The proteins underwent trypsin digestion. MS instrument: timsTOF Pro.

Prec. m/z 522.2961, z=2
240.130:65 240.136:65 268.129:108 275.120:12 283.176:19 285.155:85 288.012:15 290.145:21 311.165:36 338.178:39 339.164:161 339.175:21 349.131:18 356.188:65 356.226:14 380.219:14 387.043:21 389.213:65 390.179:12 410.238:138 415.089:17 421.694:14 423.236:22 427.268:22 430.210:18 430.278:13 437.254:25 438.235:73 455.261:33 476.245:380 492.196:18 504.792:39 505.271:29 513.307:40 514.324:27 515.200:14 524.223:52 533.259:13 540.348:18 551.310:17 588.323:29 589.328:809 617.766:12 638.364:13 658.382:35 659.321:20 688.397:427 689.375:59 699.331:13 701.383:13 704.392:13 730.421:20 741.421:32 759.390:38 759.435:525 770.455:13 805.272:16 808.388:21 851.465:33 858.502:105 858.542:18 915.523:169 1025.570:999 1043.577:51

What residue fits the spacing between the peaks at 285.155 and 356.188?
The distance between the peaks is 71.033, which fits the residue mass of alanine (A), 71.037.

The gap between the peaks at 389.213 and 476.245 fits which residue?
The separation is 87.032, consistent with serine (S) at residue mass 87.032.

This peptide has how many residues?
10 residues long.

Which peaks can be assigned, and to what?
268.129 (b3-NH3) | 285.155 (b3) | 290.145 (y2) | 338.178 (b4-H2O) | 339.164 (b4-NH3) | 356.188 (b4) | 380.219 (y7++) | 389.213 (y3) | 427.268 (a5) | 437.254 (b5-H2O) | 438.235 (b5-NH3) | 455.261 (b5) | 476.245 (y4) | 589.328 (y5) | 688.397 (y6) | 741.421 (y7-H2O) | 759.435 (y7) | 851.465 (b9-H2O) | 858.502 (y8) | 915.523 (y9) | 1043.577 (precursor)

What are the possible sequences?
QGVAVISVDR
P(correct): 99%

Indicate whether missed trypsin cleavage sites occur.
No.

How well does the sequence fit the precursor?
The error is +0.5 ppm, given a calculated m/z of 522.2958.

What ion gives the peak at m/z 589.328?
Ion: y5. m/z: 589.328. Corresponds to the last 5 residues (ISVDR), charge 1+.